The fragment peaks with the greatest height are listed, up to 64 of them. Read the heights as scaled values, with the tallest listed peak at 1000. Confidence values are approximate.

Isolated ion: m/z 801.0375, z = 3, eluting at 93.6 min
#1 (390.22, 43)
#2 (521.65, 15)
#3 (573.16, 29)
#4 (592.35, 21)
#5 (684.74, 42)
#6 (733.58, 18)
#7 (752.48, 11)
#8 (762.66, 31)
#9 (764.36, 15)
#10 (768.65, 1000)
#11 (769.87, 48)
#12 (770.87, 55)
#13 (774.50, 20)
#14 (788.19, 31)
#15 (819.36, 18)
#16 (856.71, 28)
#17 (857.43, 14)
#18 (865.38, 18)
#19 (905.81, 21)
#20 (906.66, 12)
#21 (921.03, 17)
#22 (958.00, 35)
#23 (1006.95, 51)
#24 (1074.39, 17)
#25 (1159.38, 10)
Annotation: 390.22 y3, 592.35 y5, 573.16 b9 2+, 905.81 b16 2+, 684.74 b12-H3PO4 2+, 770.87 b14-H3PO4 2+, 856.71 b16-H3PO4 2+, 768.65 precursor-H3PO4 3+
Ranking: {"[+229.1629]-FGEAVVVGRPGS[+79.9663]GDGDSDQSR": "strong"}
Chemical formula: C93[13C]4H155N29[15N]O39P; Calculated mass: 2400.0910 Da; Cleavages seen: 3 of 20; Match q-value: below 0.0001; Protein's organism: Mus musculus; Precursor neutral mass: 2400.091 Da

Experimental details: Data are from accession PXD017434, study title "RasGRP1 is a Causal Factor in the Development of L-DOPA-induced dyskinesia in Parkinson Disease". The material is from Mus musculus. Proteolysis: trypsin. MS/MS on Orbitrap Fusion, fragmentation by CID. MS2 resolution: low (0.5 m/z tolerance).